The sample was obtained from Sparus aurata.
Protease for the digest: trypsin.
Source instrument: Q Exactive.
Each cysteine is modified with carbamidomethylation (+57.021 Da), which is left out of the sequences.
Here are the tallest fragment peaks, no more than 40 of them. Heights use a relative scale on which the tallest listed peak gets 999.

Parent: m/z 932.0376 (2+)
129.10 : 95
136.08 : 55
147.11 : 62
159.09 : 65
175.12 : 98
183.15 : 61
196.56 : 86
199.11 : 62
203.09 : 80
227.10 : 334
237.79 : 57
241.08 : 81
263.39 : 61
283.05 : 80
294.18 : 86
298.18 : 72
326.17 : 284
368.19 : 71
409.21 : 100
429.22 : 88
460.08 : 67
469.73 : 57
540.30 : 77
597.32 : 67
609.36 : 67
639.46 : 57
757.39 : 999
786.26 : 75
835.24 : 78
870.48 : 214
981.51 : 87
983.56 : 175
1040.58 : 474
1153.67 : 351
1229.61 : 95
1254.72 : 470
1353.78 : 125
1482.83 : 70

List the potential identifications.
LGLPEVTLGLLPAAAGSQR (almost certain)

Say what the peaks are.
175.12 = y1, 199.11 = int PE-CO, 227.10 = int PE, 326.17 = int PEV, 368.19 = int PAAAG, 429.22 = y4-H2O, 540.30 = int PEVTL, 597.32 = int PEVTLG, 609.36 = b6, 757.39 = y8, 870.48 = y9, 983.56 = y10, 1040.58 = y11, 1153.67 = y12, 1254.72 = y13, 1353.78 = y14, 1482.83 = y15

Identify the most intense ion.
The peak at m/z 757.39 is assigned to y8, which represents the last 8 residues (PAAAGSQR), charge 1+.

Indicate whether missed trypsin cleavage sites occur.
No.

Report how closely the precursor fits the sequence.
The error is -1.0 ppm relative to the theoretical m/z of 932.0386.